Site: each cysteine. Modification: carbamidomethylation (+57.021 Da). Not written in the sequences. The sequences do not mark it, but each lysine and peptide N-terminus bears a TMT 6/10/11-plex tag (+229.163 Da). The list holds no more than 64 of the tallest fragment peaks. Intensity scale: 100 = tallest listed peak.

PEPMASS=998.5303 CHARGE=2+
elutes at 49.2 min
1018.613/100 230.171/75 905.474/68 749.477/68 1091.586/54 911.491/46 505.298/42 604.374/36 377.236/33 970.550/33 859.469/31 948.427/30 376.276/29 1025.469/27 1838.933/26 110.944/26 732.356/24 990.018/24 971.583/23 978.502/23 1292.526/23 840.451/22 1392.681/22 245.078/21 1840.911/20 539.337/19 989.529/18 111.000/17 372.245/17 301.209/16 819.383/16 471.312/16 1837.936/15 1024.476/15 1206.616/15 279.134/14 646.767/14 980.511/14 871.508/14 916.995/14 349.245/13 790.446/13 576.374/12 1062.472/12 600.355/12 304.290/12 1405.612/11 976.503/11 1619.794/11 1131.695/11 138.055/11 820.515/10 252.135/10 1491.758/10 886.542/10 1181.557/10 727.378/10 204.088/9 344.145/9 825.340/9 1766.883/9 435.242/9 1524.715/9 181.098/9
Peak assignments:
* 279.134 = y2 +PY
* 435.242 = y3 +R
* 978.502 = y9
* 1091.586 = y10 +L
* 1206.616 = y11 +D
* 1392.681 = y12 +W
* 1491.758 = y13 +V
* 377.236 = b1 +F
* 505.298 = b2 +Q
* 604.374 = b3 +V
* 790.446 = b4 +W
* 905.474 = b5 +D
* 859.469 = b13^2
* 349.245 = a1
* 576.374 = a3
* 989.529 = parent-18^2
* 990.018 = parent-17^2
* 230.171 = intact tag
Suggested sequence: FQVWDLGGQTSIRPY [99%]
PTMs: only the fixed ones
Chemical formula: C90[13C]4H139N22[15N]O25
Theoretical neutral mass: 1995.0417 Da
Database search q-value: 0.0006
From protein: ADP-ribosylation factor-like protein 1 (Arl1, P61212)
Residues: 63-77
Taxon: Rattus norvegicus
Termini: one end was not made by the enzyme
Order taken from the database: G7-I12, P14-Y15

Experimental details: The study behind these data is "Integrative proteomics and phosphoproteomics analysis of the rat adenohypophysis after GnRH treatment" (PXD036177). The sample is from Rattus norvegicus. Enzymatic digestion was performed using trypsin. These are HCD spectra acquired on Q Exactive HF.